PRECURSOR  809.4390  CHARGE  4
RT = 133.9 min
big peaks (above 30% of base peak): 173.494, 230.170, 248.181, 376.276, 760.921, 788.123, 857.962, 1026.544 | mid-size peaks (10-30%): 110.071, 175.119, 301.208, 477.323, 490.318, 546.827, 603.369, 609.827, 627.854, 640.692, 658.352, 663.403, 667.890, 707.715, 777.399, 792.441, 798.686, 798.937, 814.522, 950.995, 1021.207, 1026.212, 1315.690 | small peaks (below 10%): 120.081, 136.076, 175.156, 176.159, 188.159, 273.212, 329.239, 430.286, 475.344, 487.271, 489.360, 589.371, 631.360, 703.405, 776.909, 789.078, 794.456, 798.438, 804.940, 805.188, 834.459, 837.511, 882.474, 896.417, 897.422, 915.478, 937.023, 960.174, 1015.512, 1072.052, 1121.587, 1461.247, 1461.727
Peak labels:
- imm(F), 120.081
- intact tag, 230.170
- a1, 273.212
- b1, 301.208
- y1, 376.276
- y2, 477.323
- b3, 487.271
- b6 2+, 546.827
- b7 2+, 603.369
- y8 2+, 609.827
- b14 3+, 640.692
- y9 2+, 658.352
- y3, 663.403
- b8 2+, 667.890
- b9 2+, 703.405
- b10 2+, 760.921
- y4, 792.441
- precursor-H2O 4+, 804.940
- precursor-NH3 4+, 805.188
- y13 2+, 857.962
- y14 2+, 915.478
- y15 2+, 950.995
- y16 2+, 1015.512
- y17 2+, 1072.052
- y7, 1121.587
- y9, 1315.690
Interpretation: (tmt)-AGETFK(tmt)LEADVSGRPPPTMEWTK(tmt), probability 0.99
Formula: C137[13C]12H235N32[15N]3O42S | Mass error: -2.9 ppm | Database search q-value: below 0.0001 | Measured neutral mass: 3233.727 Da | Order taken from the database: G2-E3, T4-K6, V11-R14, P17-M19

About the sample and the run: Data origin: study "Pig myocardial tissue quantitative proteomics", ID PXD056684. The origin of the sample is Sus scrofa domesticus. Experimental condition: strain: Large White; material: myocardial tissue. The digest was prepared with trypsin. Acquired on Orbitrap Fusion with HCD.